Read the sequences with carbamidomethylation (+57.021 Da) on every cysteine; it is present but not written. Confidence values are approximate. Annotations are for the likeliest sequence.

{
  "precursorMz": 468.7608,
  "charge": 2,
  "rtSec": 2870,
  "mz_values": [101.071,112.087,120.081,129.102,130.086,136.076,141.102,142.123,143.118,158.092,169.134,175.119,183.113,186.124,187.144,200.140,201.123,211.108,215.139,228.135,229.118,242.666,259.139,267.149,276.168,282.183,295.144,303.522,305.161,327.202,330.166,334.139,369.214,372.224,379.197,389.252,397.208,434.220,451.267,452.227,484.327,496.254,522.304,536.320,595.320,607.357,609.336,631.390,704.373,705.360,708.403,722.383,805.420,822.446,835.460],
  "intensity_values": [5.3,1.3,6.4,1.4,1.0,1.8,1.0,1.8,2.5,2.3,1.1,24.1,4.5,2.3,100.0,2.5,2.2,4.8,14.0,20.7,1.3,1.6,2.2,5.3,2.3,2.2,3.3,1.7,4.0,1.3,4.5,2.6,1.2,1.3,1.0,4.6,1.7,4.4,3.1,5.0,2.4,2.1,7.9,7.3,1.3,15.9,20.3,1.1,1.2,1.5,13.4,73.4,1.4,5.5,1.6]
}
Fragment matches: y1 +R = 175.119; y2 +T = 276.168; y3 +L = 389.252; y4 +F = 536.320; y5 +A = 607.357; y6 +D = 722.383; y7 +I = 835.460; b2 +TI = 215.139; b3 +D = 330.166; y1-NH3 = 158.092; y2-NH3 = 259.139; y3-NH3 = 372.224; y6-H2O = 704.373; y6-NH3 = 705.360; a2 = 187.144; int. ID-CO = 201.123; int. ID = 229.118; int. DAF = 334.139; imm. R-NH3 = 112.087; imm. F = 120.081
Candidates:
* TIDAFLTR, probability 99%
Theoretical neutral mass: 935.5076 Da | Precursor mass error: -0.6 ppm | Share of listed intensity explained: 66% | Bonds covered: 7 of 7 | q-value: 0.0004 | Measured neutral mass: 935.507 Da | Stretches of unproven order: none
Likely interfering peptide: LNVSAYRL, 2+, precursor 468.27. Ions: b2 = 228.135; b3 = 327.202; y3 = 451.267; y4 = 522.304; y5 = 609.336; y6 = 708.403; y7 = 822.446

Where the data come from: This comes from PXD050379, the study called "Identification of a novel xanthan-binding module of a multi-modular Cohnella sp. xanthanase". Derived from Cohnella sp. Sample details: strain: 56 VKM B-36720; genome: JAZDQE000000000; material: culture supernatant (secretome); extract: in-gel tryptic digest. The digestion used trypsin. The spectra come from Q Exactive HF, and fragmentation was by HCD.